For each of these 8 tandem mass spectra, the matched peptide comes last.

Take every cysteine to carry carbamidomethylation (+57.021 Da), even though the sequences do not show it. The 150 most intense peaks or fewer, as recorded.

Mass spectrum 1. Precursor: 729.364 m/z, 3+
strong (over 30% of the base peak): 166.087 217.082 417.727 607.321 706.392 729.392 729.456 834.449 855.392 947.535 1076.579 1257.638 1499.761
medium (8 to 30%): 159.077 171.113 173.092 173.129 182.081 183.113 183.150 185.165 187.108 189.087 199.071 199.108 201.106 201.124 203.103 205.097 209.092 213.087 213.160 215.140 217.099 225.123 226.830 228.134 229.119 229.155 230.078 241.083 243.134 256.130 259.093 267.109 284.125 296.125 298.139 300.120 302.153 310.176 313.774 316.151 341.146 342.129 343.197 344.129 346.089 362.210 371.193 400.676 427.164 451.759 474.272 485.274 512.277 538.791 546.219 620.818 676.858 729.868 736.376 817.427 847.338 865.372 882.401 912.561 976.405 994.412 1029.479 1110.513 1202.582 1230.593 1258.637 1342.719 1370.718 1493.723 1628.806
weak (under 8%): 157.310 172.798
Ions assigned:
y1 166.087
y8 882.401
y10 1110.513
b2 213.160
b5 607.321
b6 706.392
b7 834.449
b7^2+ 417.727
b8 947.535
b8^2+ 474.272
b9 1076.579
b9^2+ 538.791
y8-NH3 865.372
y9-NH3 994.412
b7-NH3 817.427
a2 185.165
internal-VES-H2O 298.139
internal-VES 316.151
internal-QLE 371.193
What it could be:
1. VLQHEVQLEVESTDKNGNF - 90%
Molecular formula: C94H148N26O34
Monoisotopic mass: 2185.0651 Da
Matched intensity: 33%
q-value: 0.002
Source protein: Staphylococcal nuclease domain-containing protein 1 (tsn-1, Q19328)
Neutral mass: 2185.070 Da

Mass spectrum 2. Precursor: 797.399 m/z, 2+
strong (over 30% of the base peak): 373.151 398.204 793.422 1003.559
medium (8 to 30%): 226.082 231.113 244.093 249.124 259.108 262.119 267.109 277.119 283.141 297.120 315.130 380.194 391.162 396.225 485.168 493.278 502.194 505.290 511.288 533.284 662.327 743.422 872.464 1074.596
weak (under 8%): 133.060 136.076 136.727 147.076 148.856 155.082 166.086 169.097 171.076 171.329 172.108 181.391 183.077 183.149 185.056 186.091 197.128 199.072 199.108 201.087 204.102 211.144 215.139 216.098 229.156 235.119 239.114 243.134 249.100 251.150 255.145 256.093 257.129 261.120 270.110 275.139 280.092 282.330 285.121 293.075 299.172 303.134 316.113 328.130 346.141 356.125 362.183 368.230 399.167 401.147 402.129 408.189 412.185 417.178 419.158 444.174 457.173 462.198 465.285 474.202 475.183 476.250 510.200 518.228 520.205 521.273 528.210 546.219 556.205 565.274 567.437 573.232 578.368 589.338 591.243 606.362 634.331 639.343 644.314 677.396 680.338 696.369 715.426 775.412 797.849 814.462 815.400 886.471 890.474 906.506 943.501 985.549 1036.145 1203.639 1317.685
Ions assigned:
y3 398.204
y4 511.288
y5 639.343
y6 696.369
y7 793.422
y8 906.506
y9 1003.559
y10 1074.596
y11 1203.639
y12 1317.685
b2 277.119
b3 391.162
b4 520.205
b5 591.243
y2-H2O 243.134
y3-H2O 380.194
y4-H2O 493.278
y7-H2O 775.412
y9-H2O 985.549
b2-H2O 259.108
b3-H2O 373.151
b4-H2O 502.194
b5-H2O 573.232
a2 249.124
internal-PG 155.082
internal-AP 169.097
internal-EA-H2O 183.077
internal-PL-CO 183.149
internal-EA 201.087
internal-PL 211.144
internal-NE-CO 216.098
internal-NE-H2O 226.082
internal-HE-CO 239.114
internal-NE 244.093
internal-HE-H2O 249.100
internal-IH 251.150
internal-FN 262.119
internal-HE 267.109
internal-PGQ 283.141
internal-NEA-H2O 297.120
internal-GQI 299.172
internal-NEA 315.130
internal-LPGQ 396.225
internal-NEAP 412.185
internal-FNEA 462.198
internal-PGQIH 533.284
internal-PLPGQI 606.362
internal-PGQIHE 662.327
What it could be:
1. EFNEAPLPGQIHEL - 99%
Molecular formula: C72H108N18O23
Monoisotopic mass: 1592.7835 Da
Matched intensity: 73%
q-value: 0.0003
Source protein: RNA helicase (ddx-17, Q9XUW5)
Neutral mass: 1592.783 Da

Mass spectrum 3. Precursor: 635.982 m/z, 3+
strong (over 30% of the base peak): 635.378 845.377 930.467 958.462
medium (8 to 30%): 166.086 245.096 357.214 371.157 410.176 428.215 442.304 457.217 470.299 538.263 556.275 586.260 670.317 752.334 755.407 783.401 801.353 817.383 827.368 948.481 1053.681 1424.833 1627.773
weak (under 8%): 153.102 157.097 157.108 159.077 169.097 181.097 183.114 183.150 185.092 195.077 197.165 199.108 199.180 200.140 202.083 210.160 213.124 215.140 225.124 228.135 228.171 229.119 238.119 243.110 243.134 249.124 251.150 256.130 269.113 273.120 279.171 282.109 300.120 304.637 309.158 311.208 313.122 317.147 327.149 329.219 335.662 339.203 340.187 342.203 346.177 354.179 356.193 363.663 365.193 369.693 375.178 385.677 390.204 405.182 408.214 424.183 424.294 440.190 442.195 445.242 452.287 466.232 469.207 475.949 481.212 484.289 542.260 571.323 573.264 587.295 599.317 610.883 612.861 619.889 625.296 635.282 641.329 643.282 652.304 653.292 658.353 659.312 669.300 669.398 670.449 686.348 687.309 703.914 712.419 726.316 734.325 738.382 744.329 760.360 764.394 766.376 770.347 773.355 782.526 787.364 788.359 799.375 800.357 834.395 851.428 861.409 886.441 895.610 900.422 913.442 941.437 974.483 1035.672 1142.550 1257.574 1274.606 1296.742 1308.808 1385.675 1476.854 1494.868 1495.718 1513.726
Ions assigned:
y1 166.086
y2 279.171
y6 764.394
y7 851.428
y8 948.481
b4 457.217
b5 586.260
b6 687.309
b7 788.359
b8 845.377
b9 958.462
b11 1142.550
b12 1257.574
b13 1385.675
b14 1513.726
b15 1627.773
y7-NH3 834.395
y8-H2O 930.467
y8-NH3^2+ 466.232
b4-NH3 440.190
b6-H2O 669.300
b7-H2O 770.347
b7-H2O^2+ 385.677
b8-H2O 827.368
b9-NH3 941.437
b14-H2O 1495.718
a6 659.312
a7 760.360
a8 817.383
internal-PS-CO 157.097
internal-TG 159.077
internal-PS 185.092
internal-NI-CO 200.140
internal-NI 228.135
internal-QN 243.110
internal-PSD-H2O 282.109
internal-PSD 300.120
internal-QNI 356.193
internal-PSDK 428.215
internal-KQNI 484.289
internal-PSDKQ 556.275
internal-PSDKQN 670.317
What it could be:
1. RQGDETTGIPSDKQNIF - 99%
Molecular formula: C80H128N24O30
Monoisotopic mass: 1904.9228 Da
Matched intensity: 50%
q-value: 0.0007
Source protein: Ubiquitin carboxyl-terminal hydrolase ubh-4 (ubh-4, Q09444)
Neutral mass: 1904.924 Da

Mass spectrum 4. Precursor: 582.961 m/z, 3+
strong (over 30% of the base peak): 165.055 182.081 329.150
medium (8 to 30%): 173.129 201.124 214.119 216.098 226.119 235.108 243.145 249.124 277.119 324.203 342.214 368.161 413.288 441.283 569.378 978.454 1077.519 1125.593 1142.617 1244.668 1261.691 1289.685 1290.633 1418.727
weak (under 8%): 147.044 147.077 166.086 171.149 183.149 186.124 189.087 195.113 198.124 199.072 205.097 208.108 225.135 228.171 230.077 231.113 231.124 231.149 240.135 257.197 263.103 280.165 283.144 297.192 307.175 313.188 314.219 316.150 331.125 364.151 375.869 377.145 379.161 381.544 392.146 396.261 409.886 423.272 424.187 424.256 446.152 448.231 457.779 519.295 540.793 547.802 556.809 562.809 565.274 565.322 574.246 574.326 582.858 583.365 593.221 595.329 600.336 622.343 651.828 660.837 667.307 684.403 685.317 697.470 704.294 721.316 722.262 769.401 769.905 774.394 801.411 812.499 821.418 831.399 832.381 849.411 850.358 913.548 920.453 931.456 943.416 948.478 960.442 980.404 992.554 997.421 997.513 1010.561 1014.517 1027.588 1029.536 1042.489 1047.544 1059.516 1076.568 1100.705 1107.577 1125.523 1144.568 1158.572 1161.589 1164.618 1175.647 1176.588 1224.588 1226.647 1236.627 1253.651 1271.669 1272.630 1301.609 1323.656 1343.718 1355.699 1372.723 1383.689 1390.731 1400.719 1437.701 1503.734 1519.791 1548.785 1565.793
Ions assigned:
y1 182.081
y2 329.150
b2 243.145
b3 342.214
b4 441.283
b5 569.378
b6 697.470
b7 812.499
b8 913.548
b9 1027.588
b10 1142.617
b11 1289.685
b12 1418.727
b13 1565.793
b2-H2O 225.135
b2-NH3 226.119
b3-H2O 324.203
b4-H2O 423.272
b4-NH3 424.256
b9-NH3 1010.561
b10-NH3 1125.593
b10-H2O^2+ 562.809
b11-H2O 1271.669
b12-H2O 1400.719
b13-H2O^2+ 774.394
a3 314.219
a4 413.288
a11 1261.691
a12 1390.731
internal-NV-CO 186.124
internal-NV 214.119
internal-TN 216.098
internal-VK 228.171
internal-ND 230.077
internal-DF-CO 235.108
internal-FE-CO 249.124
internal-KK 257.197
internal-DF 263.103
internal-FE 277.119
internal-NVV 313.188
internal-DTN 331.125
internal-NDF 377.145
internal-DFE 392.146
internal-FEF 424.187
internal-DTND 446.152
What it could be:
1. KNVVKKDTNDFEFY - 99%
Molecular formula: C80H119N19O25
Monoisotopic mass: 1745.8625 Da
Matched intensity: 51%
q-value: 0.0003
Source protein: Probable 26S proteasome regulatory subunit 6B (rpt-3, P46502)
Neutral mass: 1745.861 Da

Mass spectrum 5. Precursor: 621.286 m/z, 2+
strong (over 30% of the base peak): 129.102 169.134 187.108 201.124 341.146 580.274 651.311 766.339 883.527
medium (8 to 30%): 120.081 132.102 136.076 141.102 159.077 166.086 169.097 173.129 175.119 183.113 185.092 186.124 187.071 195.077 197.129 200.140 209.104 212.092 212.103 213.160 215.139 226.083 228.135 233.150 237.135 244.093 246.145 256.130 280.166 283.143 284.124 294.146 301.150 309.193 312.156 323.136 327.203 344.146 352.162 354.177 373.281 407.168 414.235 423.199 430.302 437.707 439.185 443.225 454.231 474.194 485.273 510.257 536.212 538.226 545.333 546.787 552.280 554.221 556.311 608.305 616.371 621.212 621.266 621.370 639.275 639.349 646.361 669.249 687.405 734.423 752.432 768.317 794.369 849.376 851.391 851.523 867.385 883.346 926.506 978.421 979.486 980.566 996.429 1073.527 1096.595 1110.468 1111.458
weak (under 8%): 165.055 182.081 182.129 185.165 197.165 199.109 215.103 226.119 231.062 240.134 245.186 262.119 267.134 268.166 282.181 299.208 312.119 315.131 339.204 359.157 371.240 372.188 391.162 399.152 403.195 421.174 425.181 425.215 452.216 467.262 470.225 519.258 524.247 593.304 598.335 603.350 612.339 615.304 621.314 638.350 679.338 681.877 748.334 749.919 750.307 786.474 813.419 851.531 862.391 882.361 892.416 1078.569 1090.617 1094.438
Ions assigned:
y1 132.102
y2 246.145
b3 344.146
b5 580.274
b6 651.311
b7 766.339
b8 867.385
b9 996.429
b10 1110.468
y2-H2O 228.135
b7-H2O 748.334
b8-H2O 849.376
b9-H2O 978.421
a2 201.124
a5 552.280
internal-DVH 352.162
internal-DVHA 423.199
internal-HADT 425.181
What it could be:
1. DLDVHADTENL - 99%
Molecular formula: C51H80N14O22
Monoisotopic mass: 1240.5572 Da
Matched intensity: 22%
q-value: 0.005
Source protein: Peptidase S1 domain-containing protein (try-14, Q9GPA1)
Neutral mass: 1240.557 Da

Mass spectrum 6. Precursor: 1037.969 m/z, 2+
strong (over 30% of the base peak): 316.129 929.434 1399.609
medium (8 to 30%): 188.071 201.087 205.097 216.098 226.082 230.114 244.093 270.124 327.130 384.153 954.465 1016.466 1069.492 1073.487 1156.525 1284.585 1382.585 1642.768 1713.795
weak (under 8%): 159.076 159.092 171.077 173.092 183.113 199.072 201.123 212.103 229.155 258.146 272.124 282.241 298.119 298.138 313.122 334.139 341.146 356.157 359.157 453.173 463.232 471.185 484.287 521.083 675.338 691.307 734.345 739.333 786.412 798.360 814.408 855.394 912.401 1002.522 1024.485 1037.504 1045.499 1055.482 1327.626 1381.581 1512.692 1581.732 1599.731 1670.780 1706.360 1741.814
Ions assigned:
y1 205.097
y2 334.139
b2 244.093
b7 814.408
b8 929.434
b9 1016.466
b10 1073.487
b12 1284.585
b13 1399.609
b14 1512.692
b15 1599.731
b17 1741.814
y2-H2O 316.129
b2-H2O 226.082
b8-NH3 912.401
b10-H2O 1055.482
b13-NH3 1382.585
b13-H2O^2+ 691.307
a2 216.098
a7 786.412
a10 1045.499
a17 1713.795
internal-SA 159.076
internal-AE-CO 173.092
internal-IS-H2O 183.113
internal-AE 201.087
internal-IS 201.123
internal-PN 212.103
internal-SAA 230.114
internal-AAE 272.124
internal-PND 327.130
internal-SGPN 356.157
internal-SAAE 359.157
internal-GPND 384.153
internal-DVRL 484.287
imm(W) 159.092
What it could be:
1. NESDVRLDSGPNDISAAEW - 99%
Molecular formula: C86H131N25O35
Monoisotopic mass: 2073.9239 Da
Matched intensity: 67%
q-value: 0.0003
Source protein: Protein hsr-9 (hsr-9, Q7JKP6)
Neutral mass: 2073.923 Da

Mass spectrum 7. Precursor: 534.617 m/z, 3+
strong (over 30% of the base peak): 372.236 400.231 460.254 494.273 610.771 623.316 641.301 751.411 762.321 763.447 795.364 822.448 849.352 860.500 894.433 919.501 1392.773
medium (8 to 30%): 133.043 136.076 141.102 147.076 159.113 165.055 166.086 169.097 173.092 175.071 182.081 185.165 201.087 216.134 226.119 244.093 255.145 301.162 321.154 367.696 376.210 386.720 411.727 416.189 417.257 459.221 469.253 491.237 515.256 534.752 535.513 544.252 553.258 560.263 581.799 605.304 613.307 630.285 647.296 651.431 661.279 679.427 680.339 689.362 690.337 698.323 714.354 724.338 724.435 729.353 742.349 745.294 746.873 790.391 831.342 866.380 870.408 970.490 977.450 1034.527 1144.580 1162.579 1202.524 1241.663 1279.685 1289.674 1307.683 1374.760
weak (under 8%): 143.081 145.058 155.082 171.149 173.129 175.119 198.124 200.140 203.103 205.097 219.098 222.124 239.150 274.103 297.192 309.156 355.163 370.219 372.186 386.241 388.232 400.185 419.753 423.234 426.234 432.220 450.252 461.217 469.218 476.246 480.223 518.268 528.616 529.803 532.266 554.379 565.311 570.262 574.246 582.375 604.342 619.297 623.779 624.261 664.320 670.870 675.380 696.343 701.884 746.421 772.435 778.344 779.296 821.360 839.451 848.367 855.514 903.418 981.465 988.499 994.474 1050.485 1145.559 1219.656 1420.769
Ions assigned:
y1 182.081
y6 763.447
y7 860.500
b4 416.189
b6 570.262
b7 641.301
b7^2+ 321.154
b8 742.349
b13 1307.683
b14 1420.769
y6-NH3 746.421
b8-H2O 724.338
b13-H2O 1289.674
b14-H2O^2+ 701.884
a7 613.307
a8 714.354
a13 1279.685
a14 1392.773
p-H2O^3+ 528.616
imm(Y) 136.076
What it could be:
1. GSDRPGATPPRKSIY - 90%
Molecular formula: C69H112N22O22
Monoisotopic mass: 1600.8322 Da
Matched intensity: 17%
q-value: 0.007
Source protein: LEM protein 2 (lem-2, Q9XTB5)
Neutral mass: 1600.829 Da

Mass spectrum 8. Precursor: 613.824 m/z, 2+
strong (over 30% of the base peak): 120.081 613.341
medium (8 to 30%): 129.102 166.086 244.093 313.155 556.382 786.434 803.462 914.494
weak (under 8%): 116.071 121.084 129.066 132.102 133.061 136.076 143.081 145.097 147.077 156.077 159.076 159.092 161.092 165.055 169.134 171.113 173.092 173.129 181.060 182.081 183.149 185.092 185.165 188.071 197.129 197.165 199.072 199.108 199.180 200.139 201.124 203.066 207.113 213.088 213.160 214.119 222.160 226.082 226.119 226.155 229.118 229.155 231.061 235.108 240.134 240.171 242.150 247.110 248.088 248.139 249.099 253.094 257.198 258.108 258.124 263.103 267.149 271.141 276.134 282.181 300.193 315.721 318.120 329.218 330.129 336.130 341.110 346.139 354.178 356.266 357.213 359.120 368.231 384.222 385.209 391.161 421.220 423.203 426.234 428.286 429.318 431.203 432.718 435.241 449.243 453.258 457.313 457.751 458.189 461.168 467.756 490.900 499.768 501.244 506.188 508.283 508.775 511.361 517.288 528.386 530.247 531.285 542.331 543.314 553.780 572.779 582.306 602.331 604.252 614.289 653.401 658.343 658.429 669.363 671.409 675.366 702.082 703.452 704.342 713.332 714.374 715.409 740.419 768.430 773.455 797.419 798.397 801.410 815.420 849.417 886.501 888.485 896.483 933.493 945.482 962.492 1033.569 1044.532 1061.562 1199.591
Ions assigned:
y1 166.086
y2 313.155
b2 257.198
b4 457.313
b5 556.382
b6 671.409
b7 786.434
b8 914.494
b8^2+ 457.751
b9 1061.562
b9^2+ 531.285
y3-H2O 423.203
b2-NH3 240.171
b6-H2O 653.401
b7-H2O 768.430
b7-NH3^2+ 385.209
b8-H2O 896.483
b9-NH3 1044.532
a4 429.318
a5 528.386
a8 886.501
a9 1033.569
internal-SI-CO 173.129
internal-IV-CO 185.165
internal-SI 201.124
internal-DD-CO 203.066
internal-IV 213.160
internal-DD 231.061
internal-DQ 244.093
internal-QF-CO 248.139
internal-QF 276.134
internal-SIV-H2O 282.181
internal-SIV 300.193
internal-KSI 329.218
internal-VDD 330.129
internal-DDQ 359.120
internal-DQF 391.161
internal-KSIV 428.286
internal-VDDQ 458.189
internal-DDQF 506.188
imm(F) 120.081
imm(F) 13C 121.084
What it could be:
1. KKSIVDDQFF - 99%
Molecular formula: C57H87N13O17
Monoisotopic mass: 1225.6343 Da
Matched intensity: 47%
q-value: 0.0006
Source protein: U3 small nucleolar ribonucleoprotein protein MPP10 (CELE_Y75B8A.7, Q9XW58)
Neutral mass: 1225.633 Da

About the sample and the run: The sample analysed here came from Caenorhabditis elegans. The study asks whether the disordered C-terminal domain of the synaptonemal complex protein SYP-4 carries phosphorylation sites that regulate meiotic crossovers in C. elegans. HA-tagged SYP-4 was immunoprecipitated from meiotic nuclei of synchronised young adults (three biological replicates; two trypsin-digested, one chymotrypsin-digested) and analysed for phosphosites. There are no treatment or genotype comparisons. Digestion of the proteins employed chymotrypsin.